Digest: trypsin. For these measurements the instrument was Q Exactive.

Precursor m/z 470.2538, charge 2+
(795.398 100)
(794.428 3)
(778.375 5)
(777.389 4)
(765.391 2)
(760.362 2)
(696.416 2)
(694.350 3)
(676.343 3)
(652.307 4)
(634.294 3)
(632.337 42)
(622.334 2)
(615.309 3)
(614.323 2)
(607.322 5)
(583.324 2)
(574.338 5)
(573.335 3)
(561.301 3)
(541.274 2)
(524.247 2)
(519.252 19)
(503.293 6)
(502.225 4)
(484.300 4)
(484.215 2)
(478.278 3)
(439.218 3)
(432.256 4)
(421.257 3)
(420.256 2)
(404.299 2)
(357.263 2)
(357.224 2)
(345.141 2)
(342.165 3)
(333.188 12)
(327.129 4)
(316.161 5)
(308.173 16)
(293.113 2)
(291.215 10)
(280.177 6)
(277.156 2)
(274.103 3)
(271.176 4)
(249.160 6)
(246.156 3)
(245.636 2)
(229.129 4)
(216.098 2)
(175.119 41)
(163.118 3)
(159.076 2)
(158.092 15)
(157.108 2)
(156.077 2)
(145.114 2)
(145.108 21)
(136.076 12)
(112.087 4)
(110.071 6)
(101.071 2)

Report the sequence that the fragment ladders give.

The precursor, m/z 470.2538 with charge state 2+, has neutral mass 938.493 Da.

y series read C-terminus first; origin at water plus a proton (19.018):
y1 175.119: +156.101 = R
y2 246.156: +71.037 = A
y3 333.188: +87.032 = S
y(n) 519.252: +186.064 = tentatively W, or A + D, or E + G, order unknown
y(n) 632.337: +113.085 = L/I
Whole peptide (MH+) minus the last y ion: 307.16 = Y with the terminal +144.10

The b-ion series, read from the N-terminus, with a start of 1.007 (one proton):
b1 308.173: +307.166 = Y with the terminal +144.10
b2 421.257: +113.084 = L/I
b3 478.278: +57.021 = G
b4 607.322: +129.044 = E
b5 694.350: +87.028 = S
b6 765.391: +71.041 = A
From the last b ion up to MH+ less water: 156.10 = R

(+144.10)-YIGESAR matches; calculated mass 938.494 Da. Telling L from I takes more than these masses.

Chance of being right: 0.99
Marked peaks: {"y6+": 632.337, "y1+": 175.119, "whole tag": 145.108, "y5+": 519.252, "b1+": 308.173, "y1-NH3+": 158.092, "imm(Y)": 136.076, "y3+": 333.188, "a1+": 280.177, "b4+": 607.322, "y3-NH3+": 316.161, "y5-NH3+": 502.225, "y2-NH3+": 229.129, "imm(R-NH3)": 112.087, "b5-H2O+": 676.343, "y2+": 246.156, "b2+": 421.257, "y6-NH3+": 615.309, "internal GES": 274.103, "b5+": 694.350, "b3+": 478.278, "internal SA": 159.076, "internal GESA": 345.141, "y6-H2O+": 614.323, "b6+": 765.391, "y1-H2O+": 157.108}